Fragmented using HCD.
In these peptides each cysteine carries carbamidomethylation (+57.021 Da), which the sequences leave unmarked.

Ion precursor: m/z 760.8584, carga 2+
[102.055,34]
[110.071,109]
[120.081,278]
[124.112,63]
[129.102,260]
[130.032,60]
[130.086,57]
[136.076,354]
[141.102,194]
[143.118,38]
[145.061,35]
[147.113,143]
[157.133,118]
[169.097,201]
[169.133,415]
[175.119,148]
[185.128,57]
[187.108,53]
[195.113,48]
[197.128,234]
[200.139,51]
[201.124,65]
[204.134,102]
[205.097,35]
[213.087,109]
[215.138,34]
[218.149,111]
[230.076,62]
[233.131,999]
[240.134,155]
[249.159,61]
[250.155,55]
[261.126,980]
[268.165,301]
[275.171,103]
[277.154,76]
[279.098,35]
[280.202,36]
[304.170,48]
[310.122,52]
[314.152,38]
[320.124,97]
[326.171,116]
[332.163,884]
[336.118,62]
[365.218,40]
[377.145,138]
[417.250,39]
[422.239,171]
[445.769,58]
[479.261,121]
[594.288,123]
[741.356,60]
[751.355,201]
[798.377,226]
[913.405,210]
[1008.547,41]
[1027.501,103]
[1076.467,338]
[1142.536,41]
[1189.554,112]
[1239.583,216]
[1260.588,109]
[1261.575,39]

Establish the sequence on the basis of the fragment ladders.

Converting the precursor at m/z 760.8584 (2+) to neutral mass gives 1519.702 Da.

y series, C-terminal end first, starting from the mass of water plus a proton (19.018):
y2 204.134: +185.116 = a gap that could be G + K
y3 275.171: +71.037 = A
y4 422.239: +147.068 = F
y5 479.261: +57.022 = G
y6 594.288: +115.027 = D
y7 741.356: +147.068 = F
y8 798.377: +57.021 = G
y9 913.405: +115.028 = D
y10 1076.467: +163.062 = Y
y11 1189.554: +113.087 = L/I
y12 1260.588: +71.034 = A
MH+ minus the last y ion: 260.12 = a gap that could be L/I + M(+15.99), or P + Y

We read the b series from the N-terminus, starting from a proton (1.007):
b2 261.126: +260.119 = a gap that could be L/I + M(+15.99), or P + Y
b3 332.163: +71.037 = A

Partial sequence: [260.119 Da]ALYDGFDGFA[185.116 Da]. L = Leu or Ile.

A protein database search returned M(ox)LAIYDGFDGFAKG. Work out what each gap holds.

260.119 Da is M(ox)L, whose residues add up to 260.119.
185.116 Da is KG, whose residues add up to 185.116.
The whole peptide comes to 1519.702 Da, against 1519.702 measured.

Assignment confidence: confident
Annotation: a2+ = 233.131 | b2+ = 261.126 | b3+ = 332.163 | Imm-Y = 136.076 | y10+ = 1076.467 | b3-CH4SO+ = 268.165 | Imm-F = 120.081 | b2-CH4SO+ = 197.128 | y8+ = 798.377 | y9+ = 913.405 | y4+ = 422.239 | int(GFDG) = 377.145 | y6+ = 594.288 | y5+ = 479.261 | int(LA-CO) = 157.133 | y11+ = 1189.554 | y12+ = 1260.588 | y3+ = 275.171 | y2+ = 204.134 | int(DGF) = 320.124 | int(IY) = 277.154 | int(YDG) = 336.118 | int(IY-CO) = 249.159 | y7+ = 741.356 | int(LA) = 185.128 | y2-NH3+ = 187.108 | int(AK) = 200.139 | a3+ = 304.170 | b3-H2O+ = 314.152 | int(GF) = 205.097 | int(YD) = 279.098